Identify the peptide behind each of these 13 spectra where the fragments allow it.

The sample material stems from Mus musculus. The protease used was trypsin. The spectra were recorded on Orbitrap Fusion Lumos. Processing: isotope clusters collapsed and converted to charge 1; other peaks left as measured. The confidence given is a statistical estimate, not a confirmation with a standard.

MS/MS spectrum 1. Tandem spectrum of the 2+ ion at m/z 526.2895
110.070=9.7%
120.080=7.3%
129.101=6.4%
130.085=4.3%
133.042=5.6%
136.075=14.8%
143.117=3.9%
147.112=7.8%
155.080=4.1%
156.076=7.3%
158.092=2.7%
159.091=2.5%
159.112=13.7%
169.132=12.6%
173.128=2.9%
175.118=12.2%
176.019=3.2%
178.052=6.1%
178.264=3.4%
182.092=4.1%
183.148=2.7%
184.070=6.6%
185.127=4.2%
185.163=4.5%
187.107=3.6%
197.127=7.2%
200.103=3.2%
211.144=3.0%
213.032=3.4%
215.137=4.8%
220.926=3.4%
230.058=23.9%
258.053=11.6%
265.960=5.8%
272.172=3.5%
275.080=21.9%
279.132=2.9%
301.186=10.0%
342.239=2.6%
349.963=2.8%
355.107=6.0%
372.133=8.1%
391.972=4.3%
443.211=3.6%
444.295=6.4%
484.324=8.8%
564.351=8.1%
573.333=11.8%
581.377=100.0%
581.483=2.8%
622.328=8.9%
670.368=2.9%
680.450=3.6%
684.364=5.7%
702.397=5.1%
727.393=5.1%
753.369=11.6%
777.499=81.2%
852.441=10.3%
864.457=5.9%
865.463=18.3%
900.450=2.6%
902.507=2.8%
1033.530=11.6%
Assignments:
* 175.118 = y1
* 484.324 = y4
* 581.377 = y5
* 680.450 = y6
* 777.499 = y7
* 275.080 = b2
* 372.133 = b3
* 158.092 = y1-17
* 564.351 = y5-17
* 258.053 = b2-17
* 355.107 = b3-17
* 133.042 = a1
* 169.132 = internal-PV-28
* 183.148 = internal-PL-28
* 197.127 = internal-PV
* 211.144 = internal-PL
Best candidate: C(+57.02)NPVPPLVR
How sure: secure
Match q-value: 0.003 | Observed mass: 1050.564 Da | Stretches of unproven order: C1-N2, P6-V8

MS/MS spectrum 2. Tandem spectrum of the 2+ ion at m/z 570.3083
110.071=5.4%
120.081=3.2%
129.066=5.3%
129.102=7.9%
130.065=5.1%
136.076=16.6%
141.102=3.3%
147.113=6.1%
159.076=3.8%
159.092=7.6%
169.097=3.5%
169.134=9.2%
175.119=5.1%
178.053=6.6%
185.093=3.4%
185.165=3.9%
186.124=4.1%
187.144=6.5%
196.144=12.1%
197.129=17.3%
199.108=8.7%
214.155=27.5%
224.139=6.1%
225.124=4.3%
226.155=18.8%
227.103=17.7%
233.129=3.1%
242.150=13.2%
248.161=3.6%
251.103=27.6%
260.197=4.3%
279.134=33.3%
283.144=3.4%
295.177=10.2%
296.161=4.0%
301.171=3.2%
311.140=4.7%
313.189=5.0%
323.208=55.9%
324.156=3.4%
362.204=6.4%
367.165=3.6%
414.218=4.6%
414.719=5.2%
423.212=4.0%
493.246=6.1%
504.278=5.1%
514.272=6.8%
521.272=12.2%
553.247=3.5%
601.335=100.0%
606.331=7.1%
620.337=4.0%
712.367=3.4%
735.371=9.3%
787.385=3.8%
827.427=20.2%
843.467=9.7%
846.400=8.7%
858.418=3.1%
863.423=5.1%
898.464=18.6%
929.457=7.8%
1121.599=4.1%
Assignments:
* 279.134 = y2
* 504.278 = y4
* 601.335 = y5
* 301.171 = y5^2+
* 827.427 = y7
* 414.218 = y7^2+
* 898.464 = y8
* 242.150 = b2
* 313.189 = b3
* 712.367 = y6-18
* 224.139 = b2-18
* 225.124 = b2-17
* 295.177 = b3-18
* 296.161 = b3-17
* 521.272 = b5-18
* 843.467 = b8-18
* 214.155 = a2
* 141.102 = internal-AP-28
* 169.097 = internal-AP
* 199.108 = internal-PE-28
* 226.155 = internal-PK
* 227.103 = internal-PE
* 323.208 = internal-PPK
* 324.156 = internal-PEP
* 136.076 = imm Y
Best candidate: QIAPEPPKPY
How sure: secure
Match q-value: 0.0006 | Observed mass: 1138.602 Da | Stretches of unproven order: Q1-I2, P4-E5, P7-K8, P9-Y10

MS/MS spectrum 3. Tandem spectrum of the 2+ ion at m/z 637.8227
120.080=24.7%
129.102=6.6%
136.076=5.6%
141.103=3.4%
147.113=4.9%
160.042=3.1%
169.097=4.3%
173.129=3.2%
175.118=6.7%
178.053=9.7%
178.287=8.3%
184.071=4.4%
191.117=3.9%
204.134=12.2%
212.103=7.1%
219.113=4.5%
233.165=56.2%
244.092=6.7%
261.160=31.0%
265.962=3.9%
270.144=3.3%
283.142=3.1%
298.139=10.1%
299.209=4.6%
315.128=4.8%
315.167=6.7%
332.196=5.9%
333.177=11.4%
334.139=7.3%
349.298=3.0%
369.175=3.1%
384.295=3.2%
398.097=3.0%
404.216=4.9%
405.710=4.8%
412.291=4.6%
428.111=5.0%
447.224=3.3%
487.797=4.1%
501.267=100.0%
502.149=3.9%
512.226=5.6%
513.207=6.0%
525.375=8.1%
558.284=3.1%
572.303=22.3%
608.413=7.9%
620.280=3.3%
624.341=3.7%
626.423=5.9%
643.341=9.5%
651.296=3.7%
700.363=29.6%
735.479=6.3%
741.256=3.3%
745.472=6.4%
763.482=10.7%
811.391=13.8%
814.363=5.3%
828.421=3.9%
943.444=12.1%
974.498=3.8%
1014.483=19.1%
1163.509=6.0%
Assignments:
* 147.113 = y1
* 333.177 = y2
* 404.216 = y3
* 501.267 = y4
* 572.303 = y5
* 643.341 = y6
* 700.363 = y7
* 828.421 = y8
* 943.444 = y9
* 1014.483 = y10
* 261.160 = b2
* 332.196 = b3
* 447.224 = b4
* 129.102 = y1-18
* 315.167 = y2-18
* 811.391 = y8-17
* 405.710 = y8-18^2+
* 233.165 = a2
* 141.103 = internal-AP-28
* 169.097 = internal-AP
* 191.117 = internal-FA-28
* 219.113 = internal-FA
* 244.092 = internal-DQ
* 315.128 = internal-ADQ
* 334.139 = internal-FAD
* 120.080 = imm F
Best candidate: LFADQGAAPAE(+57.02)K
How sure: favoured
Observed mass: 1273.631 Da

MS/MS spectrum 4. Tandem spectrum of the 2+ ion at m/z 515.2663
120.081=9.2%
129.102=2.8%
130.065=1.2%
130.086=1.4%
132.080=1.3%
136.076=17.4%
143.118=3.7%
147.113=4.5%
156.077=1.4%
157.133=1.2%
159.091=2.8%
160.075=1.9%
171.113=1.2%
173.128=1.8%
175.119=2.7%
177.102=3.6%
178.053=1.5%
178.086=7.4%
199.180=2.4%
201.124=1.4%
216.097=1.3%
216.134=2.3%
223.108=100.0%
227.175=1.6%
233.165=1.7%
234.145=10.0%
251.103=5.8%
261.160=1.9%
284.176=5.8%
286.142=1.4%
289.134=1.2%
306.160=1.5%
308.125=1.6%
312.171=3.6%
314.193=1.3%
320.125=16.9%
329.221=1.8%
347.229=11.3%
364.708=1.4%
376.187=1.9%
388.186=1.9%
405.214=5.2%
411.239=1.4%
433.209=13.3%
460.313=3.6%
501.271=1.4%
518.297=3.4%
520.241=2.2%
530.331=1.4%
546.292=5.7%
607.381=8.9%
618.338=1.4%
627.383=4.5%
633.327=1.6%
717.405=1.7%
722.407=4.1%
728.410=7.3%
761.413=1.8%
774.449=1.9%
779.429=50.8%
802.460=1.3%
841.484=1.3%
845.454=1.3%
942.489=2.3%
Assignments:
* 147.113 = y1
* 234.145 = y2
* 347.229 = y3
* 460.313 = y4
* 607.381 = y5
* 722.407 = y6
* 779.429 = y7
* 942.489 = y8
* 251.103 = b2
* 308.125 = b3
* 129.102 = y1-18
* 130.086 = y1-17
* 216.134 = y2-18
* 329.221 = y3-18
* 761.413 = y7-18
* 223.108 = a2
* 173.128 = internal-LS-28
* 199.180 = internal-LL-28
* 201.124 = internal-LS
* 227.175 = internal-LL
* 233.165 = internal-FL-28
* 261.160 = internal-FL
* 320.125 = internal-GDF
* 376.187 = internal-DFL
* 433.209 = internal-GDFL
* 120.081 = imm F
* 136.076 = imm Y
Best candidate: SYGDFLLSK
How sure: secure
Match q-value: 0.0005 | Observed mass: 1028.518 Da | Stretches of unproven order: none

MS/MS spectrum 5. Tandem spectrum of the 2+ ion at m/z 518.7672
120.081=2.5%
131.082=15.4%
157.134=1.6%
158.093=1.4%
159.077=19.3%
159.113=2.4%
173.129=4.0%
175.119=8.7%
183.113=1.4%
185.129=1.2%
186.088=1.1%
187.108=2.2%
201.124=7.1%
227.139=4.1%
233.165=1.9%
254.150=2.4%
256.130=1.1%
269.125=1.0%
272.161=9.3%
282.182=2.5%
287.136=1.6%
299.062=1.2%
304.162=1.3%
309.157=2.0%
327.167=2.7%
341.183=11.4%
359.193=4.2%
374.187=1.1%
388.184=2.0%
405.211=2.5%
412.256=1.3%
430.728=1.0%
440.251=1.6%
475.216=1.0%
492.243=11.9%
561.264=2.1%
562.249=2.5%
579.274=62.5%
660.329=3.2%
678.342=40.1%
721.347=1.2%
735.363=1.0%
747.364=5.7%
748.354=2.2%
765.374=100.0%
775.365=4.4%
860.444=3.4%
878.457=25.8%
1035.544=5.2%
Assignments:
* 175.119 = y1
* 304.162 = y2
* 405.211 = y3
* 492.243 = y4
* 579.274 = y5
* 678.342 = y6
* 765.374 = y7
* 878.457 = y8
* 159.077 = b2
* 272.161 = b3
* 359.193 = b4
* 158.093 = y1-17
* 287.136 = y2-17
* 388.184 = y3-17
* 475.216 = y4-17
* 561.264 = y5-18
* 562.249 = y5-17
* 660.329 = y6-18
* 747.364 = y7-18
* 748.354 = y7-17
* 374.187 = y7-18^2+
* 860.444 = y8-18
* 430.728 = y8-18^2+
* 254.150 = b3-18
* 341.183 = b4-18
* 440.251 = b5-18
* 131.082 = a2
* 157.134 = internal-AL-28
* 159.113 = internal-SV-28
* 173.129 = internal-LS-28
* 183.113 = internal-LS-18
* 185.129 = internal-AL
* 187.108 = internal-SV
* 201.124 = internal-LS
Best candidate: SALSVSSTER
How sure: secure
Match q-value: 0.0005 | Observed mass: 1035.520 Da | Stretches of unproven order: S1-A2

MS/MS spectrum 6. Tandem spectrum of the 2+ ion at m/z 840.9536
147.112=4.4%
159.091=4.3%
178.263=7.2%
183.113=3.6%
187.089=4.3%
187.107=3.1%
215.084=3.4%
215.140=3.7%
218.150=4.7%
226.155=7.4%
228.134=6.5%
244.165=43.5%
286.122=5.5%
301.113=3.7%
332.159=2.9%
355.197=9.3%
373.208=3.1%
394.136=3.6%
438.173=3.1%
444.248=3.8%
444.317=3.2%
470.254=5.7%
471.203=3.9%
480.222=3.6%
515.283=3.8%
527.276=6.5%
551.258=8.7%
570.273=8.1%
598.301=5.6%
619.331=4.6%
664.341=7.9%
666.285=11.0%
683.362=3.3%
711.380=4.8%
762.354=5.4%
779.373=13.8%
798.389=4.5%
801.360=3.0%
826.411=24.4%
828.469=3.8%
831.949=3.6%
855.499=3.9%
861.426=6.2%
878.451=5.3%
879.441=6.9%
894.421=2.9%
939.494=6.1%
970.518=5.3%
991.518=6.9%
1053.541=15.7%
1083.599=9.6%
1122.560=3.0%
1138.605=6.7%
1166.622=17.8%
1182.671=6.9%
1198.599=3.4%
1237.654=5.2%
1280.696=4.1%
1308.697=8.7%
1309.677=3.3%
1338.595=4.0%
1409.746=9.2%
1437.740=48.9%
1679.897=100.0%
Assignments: none made
Best candidate: none found
Observed mass: 1679.893 Da

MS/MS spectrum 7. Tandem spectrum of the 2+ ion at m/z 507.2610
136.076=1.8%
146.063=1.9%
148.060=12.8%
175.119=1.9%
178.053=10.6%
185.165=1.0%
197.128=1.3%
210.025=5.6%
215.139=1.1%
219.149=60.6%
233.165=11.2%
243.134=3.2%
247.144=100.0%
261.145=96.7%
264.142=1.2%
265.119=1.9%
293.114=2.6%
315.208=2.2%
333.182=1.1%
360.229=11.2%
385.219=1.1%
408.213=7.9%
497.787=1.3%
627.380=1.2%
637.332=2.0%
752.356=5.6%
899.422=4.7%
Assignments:
* 637.332 = y5
* 752.356 = y6
* 899.422 = y7
* 233.165 = a2
* 136.076 = imm Y
Best candidate: IFDVNNYK at M+1
How sure: favoured
Observed mass: 1012.507 Da (M+1 peak)

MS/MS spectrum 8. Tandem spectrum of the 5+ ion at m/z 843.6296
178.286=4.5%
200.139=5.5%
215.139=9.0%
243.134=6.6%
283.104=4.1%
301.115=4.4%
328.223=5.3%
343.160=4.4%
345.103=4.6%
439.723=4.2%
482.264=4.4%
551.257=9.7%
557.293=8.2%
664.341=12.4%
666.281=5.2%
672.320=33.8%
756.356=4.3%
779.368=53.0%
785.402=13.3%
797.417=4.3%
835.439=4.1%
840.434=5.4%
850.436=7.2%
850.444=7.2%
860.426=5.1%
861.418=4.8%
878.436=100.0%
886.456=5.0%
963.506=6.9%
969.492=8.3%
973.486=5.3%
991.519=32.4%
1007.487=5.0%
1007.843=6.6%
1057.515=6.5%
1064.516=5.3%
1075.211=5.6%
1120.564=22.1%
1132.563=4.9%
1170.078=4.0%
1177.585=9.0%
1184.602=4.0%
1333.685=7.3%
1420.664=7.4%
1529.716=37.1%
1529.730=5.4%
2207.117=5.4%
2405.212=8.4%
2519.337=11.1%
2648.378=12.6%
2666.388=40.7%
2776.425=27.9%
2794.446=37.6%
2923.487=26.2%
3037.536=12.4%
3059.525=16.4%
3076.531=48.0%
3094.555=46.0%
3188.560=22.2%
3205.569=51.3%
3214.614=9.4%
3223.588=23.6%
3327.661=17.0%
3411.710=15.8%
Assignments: none made
Best candidate: unidentified
Observed mass: 4213.112 Da

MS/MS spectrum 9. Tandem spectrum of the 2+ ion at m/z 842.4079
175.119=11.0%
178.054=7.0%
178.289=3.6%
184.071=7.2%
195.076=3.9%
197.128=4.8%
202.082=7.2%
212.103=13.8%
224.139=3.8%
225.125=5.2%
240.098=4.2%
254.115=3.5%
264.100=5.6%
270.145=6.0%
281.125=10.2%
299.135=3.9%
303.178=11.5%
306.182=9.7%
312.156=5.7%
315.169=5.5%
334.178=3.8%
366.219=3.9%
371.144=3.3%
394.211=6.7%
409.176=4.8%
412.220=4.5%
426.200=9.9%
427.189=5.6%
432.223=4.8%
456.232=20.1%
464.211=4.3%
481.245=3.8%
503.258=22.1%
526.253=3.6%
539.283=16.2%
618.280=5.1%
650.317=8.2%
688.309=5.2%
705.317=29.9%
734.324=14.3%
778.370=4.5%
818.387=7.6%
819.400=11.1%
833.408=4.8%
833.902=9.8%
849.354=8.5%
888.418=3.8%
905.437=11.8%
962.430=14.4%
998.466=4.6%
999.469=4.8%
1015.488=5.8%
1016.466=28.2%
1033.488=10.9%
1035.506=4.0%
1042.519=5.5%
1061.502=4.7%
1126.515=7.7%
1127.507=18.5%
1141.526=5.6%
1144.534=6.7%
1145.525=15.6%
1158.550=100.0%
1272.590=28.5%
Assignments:
* 175.119 = y1
* 456.232 = y4
* 734.324 = y6
* 849.354 = y7
* 962.430 = y8
* 1061.502 = y9
* 1158.550 = y10
* 1272.590 = y11
* 212.103 = b2
* 299.135 = b3
* 412.220 = b4
* 1141.526 = y10-17
* 281.125 = b3-18
* 394.211 = b4-18
* 833.408 = precursor-18^2+
* 833.902 = precursor-17^2+
* 197.128 = internal-PV
* 315.169 = internal-SLN
Best candidate: (+57.02)-GPSLNPVLDYDHGSR
How sure: favoured
Observed mass: 1682.801 Da

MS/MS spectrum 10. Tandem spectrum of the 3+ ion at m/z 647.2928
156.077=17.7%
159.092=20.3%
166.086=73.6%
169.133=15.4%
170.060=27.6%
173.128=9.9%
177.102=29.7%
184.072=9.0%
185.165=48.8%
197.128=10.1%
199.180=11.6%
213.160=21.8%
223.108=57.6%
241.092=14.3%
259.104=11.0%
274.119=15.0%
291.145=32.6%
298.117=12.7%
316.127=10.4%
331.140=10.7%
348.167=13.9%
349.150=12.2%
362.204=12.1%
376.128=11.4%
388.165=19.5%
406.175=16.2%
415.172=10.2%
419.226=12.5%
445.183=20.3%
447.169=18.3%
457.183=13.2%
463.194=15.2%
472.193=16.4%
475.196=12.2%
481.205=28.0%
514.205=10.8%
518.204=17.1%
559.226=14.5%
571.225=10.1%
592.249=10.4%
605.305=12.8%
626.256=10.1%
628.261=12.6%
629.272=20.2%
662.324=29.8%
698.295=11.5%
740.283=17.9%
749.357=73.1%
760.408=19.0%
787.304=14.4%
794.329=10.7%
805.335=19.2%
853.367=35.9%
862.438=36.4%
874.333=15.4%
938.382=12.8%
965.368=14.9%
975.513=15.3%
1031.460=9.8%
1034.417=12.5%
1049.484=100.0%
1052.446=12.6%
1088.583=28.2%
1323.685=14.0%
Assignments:
* 362.204 = y3
* 419.226 = y4
* 605.305 = y5
* 662.324 = y6
* 749.357 = y7
* 862.438 = y8
* 975.513 = y9
* 376.128 = b3
* 447.169 = b4
* 518.204 = b5
* 787.304 = b8-18
* 331.140 = internal-SGW
* 415.172 = internal-GWGN
* 159.092 = imm W
Best candidate: (+57.02)-SC(+57.02)AAAGTEC(+57.02)LISGWGNTK
How sure: favoured
Observed mass: 1938.857 Da

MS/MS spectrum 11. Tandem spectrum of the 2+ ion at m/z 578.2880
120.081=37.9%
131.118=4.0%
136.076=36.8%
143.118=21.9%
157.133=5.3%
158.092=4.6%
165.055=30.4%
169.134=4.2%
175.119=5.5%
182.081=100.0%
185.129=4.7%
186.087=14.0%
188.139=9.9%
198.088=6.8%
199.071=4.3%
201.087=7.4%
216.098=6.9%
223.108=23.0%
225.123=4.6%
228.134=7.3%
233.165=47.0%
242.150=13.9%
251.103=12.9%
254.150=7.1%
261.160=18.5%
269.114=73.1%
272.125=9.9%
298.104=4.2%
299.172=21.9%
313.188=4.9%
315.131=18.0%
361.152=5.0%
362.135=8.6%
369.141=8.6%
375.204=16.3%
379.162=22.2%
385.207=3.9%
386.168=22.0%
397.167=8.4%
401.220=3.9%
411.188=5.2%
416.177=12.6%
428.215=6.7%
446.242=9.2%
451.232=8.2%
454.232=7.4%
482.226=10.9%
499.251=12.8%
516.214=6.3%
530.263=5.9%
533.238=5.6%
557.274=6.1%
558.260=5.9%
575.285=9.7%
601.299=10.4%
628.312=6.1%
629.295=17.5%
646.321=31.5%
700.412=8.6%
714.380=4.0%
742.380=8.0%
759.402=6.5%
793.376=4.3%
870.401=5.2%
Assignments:
* 182.081 = y1
* 269.114 = y2
* 397.167 = y3
* 261.160 = b2
* 375.204 = b3
* 446.242 = b4
* 575.285 = b5
* 646.321 = b6
* 759.402 = b7
* 251.103 = y2-18
* 379.162 = y3-18
* 557.274 = b5-18
* 558.260 = b5-17
* 628.312 = b6-18
* 629.295 = b6-17
* 742.380 = b7-17
* 233.165 = a2
* 157.133 = internal-AL-28
* 158.092 = internal-NA-28
* 185.129 = internal-AL
* 186.087 = internal-NA
* 198.088 = internal-QS-18
* 201.087 = internal-AE
* 216.098 = internal-QS
* 228.134 = internal-LN
* 242.150 = internal-LQ
* 272.125 = internal-AEA
* 299.172 = internal-LNA
* 313.188 = internal-ALQ
* 315.131 = internal-NAE
* 385.207 = internal-AEAL
* 386.168 = internal-NAEA
* 428.215 = internal-LNAE
* 120.081 = imm F
* 136.076 = imm Y
Best candidate: FLNAEALQSY
How sure: secure
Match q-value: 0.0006 | Observed mass: 1154.561 Da | Stretches of unproven order: F1-L2

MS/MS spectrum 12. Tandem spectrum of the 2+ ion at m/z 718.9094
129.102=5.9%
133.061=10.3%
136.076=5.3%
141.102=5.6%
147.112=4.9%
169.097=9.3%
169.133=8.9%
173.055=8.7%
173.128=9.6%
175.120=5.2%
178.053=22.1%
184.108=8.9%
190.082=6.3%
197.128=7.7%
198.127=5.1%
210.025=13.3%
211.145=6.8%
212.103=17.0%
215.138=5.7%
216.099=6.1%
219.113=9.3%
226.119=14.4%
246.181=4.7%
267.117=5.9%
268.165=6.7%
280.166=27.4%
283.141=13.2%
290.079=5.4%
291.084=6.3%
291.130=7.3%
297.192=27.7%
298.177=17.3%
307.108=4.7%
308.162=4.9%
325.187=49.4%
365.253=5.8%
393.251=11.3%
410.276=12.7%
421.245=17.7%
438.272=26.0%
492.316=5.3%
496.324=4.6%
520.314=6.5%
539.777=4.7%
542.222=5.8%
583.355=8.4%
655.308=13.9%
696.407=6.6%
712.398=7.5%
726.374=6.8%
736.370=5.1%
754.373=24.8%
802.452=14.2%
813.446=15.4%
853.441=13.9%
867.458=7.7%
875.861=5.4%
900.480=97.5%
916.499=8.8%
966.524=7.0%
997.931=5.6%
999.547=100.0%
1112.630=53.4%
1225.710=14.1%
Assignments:
* 147.112 = y1
* 246.181 = y2
* 496.324 = y4
* 583.355 = y5
* 712.398 = y6
* 813.446 = y7
* 900.480 = y8
* 999.547 = y9
* 1112.630 = y10
* 1225.710 = y11
* 212.103 = b2
* 325.187 = b3
* 438.272 = b4
* 539.777 = b10^2+
* 129.102 = y1-18
* 184.108 = a2
* 297.192 = a3
* 410.276 = a4
* 211.145 = internal-PL
Best candidate: (+57.02)-GPLLVSTESHLVK
How sure: uncertain
Observed mass: 1435.804 Da

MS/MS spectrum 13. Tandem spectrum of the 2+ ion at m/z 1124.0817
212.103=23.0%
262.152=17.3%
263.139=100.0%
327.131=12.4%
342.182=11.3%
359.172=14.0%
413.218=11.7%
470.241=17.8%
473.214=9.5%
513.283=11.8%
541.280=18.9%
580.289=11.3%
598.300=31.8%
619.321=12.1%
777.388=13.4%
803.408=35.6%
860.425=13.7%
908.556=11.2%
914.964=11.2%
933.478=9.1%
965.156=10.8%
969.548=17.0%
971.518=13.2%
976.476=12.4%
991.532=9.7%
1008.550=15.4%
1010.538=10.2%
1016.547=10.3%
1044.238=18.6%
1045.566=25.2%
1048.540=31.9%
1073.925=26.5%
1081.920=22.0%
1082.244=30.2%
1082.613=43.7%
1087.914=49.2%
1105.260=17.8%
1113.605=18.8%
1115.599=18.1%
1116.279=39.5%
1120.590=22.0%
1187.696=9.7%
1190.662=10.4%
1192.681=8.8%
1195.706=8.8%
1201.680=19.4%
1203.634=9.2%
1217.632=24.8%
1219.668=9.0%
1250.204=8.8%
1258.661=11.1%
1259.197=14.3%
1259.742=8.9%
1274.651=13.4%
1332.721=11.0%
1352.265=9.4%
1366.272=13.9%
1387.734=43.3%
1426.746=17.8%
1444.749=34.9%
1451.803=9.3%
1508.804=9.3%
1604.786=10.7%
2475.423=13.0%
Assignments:
* 263.139 = y2
* 803.408 = y8
* 860.425 = y9
* 619.321 = b8
* 777.388 = b10
* 976.476 = b12
* 1217.632 = b14
* 1274.651 = b15
* 1387.734 = b16
* 1444.749 = b17
* 1426.746 = b17-18
* 342.182 = internal-PPF
* 413.218 = internal-PPFA
* 470.241 = internal-PPFAG
* 541.280 = internal-PPFAGA
Best candidate: GPPGPAAASAAQQLGLGPPFAGAPF
How sure: probable
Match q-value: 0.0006 | Observed mass: 2246.149 Da | Stretches of unproven order: G1-A8, S9-A10, A11-Q12, Q13-L14, P18-A23, P24-F25